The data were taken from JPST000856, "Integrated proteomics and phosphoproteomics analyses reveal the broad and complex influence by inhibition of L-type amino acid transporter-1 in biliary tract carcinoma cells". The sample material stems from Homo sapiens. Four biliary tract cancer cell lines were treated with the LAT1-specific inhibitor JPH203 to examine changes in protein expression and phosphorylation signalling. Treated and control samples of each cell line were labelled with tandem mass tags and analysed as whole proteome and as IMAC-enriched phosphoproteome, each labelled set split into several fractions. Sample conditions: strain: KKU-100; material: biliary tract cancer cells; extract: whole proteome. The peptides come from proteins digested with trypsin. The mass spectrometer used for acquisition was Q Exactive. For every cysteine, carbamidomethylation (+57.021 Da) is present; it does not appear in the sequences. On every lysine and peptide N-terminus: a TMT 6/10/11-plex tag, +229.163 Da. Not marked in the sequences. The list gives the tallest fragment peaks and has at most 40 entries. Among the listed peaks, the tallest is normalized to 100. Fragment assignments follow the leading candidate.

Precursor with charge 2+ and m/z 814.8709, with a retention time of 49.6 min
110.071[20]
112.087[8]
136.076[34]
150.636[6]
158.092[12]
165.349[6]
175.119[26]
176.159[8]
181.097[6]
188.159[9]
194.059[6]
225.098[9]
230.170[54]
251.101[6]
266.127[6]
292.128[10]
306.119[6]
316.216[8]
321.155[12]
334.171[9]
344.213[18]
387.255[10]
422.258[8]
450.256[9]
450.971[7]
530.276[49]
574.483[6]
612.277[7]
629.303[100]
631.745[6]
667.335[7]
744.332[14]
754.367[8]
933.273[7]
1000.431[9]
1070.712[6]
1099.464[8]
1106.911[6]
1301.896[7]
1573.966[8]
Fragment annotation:
* 175.119 = y1
* 629.303 = y4
* 744.332 = y5
* 1099.464 = y8
* 344.213 = b1
* 530.276 = b3
* 667.335 = b4
* 754.367 = b5
* 1000.431 = b7
* 158.092 = y1-NH3
* 321.155 = y2-NH3
* 612.277 = y4-NH3
* 316.216 = a1
* 387.255 = a2
* 225.098 = HS internal
* 292.128 = YQ internal
* 110.071 = Imm-H
* 112.087 = Imm-R-NH3
* 136.076 = Imm-Y
* 230.170 = intact tag
What it could be:
1. NADHSMN[+0.9840]YQYR	99%
Molecular formula: C66[13C]4H102N19[15N]O23S
Calculated monoisotopic mass: 1627.7252 Da
Intensity explained: 76%
Bond coverage: 7 of 10
From protein: Interleukin enhancer-binding factor 3 (ILF3, Q12906)
Protein positions: 884-894
Neutral mass: 1627.727 Da